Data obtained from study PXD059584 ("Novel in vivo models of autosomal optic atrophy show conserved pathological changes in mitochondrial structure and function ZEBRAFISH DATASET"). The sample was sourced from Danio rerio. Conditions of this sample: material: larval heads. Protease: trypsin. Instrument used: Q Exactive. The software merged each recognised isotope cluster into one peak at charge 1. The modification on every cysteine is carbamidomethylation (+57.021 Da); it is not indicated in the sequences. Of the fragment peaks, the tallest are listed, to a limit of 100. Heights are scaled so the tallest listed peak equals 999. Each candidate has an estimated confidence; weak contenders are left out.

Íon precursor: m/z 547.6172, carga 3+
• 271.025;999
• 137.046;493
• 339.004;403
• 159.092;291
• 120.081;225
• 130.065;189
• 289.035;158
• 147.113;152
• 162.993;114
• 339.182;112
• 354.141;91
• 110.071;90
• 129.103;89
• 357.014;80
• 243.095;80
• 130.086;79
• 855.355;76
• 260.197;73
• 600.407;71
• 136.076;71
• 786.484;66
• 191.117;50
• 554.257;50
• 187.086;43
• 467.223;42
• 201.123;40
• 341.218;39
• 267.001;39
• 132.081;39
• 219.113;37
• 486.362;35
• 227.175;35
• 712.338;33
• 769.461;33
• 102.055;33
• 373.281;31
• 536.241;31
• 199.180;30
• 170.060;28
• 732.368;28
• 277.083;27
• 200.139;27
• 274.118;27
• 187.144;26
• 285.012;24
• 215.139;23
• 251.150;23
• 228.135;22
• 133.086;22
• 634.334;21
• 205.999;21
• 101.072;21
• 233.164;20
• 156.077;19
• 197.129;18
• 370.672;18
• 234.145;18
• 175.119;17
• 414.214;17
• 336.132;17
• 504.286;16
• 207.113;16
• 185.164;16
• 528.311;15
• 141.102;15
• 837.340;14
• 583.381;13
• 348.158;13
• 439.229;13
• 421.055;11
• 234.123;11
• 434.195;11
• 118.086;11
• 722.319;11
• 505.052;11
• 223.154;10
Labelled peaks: 159.092 imm W, 147.113 y1, 354.141 b3, 110.071 imm H, 129.103 y1-H2O, 130.086 y1-NH3, 855.355 b7, 260.197 y2, 600.407 y5, 786.484 y6, 554.257 b5, 467.223 b4, 341.218 internal NLL, 486.362 y4, 769.461 y6-NH3, 373.281 y3, 536.241 b5-H2O, 187.144 y3++, 370.672 b6++, 414.214 internal WNL, 336.132 b3-H2O, 583.381 y5-NH3, 439.229 a4, 722.319 b6-H2O
Ranked matches:
1. TDHLSWDWNLLIK, probability 99%
Modifications: none
Molecular formula: C77H113N19O21
Calculated mass: 1639.8358 Da
Mass error: -3.7 ppm
Intensity explained: 27%
Protein match: Rho GDP dissociation inhibitor (GDI) gamma (arhgdig, Q7SZQ6)
Residues: 181-193
Species: Danio rerio
Neutral mass: 1639.830 Da
Order not shown by the fragments: T1-H3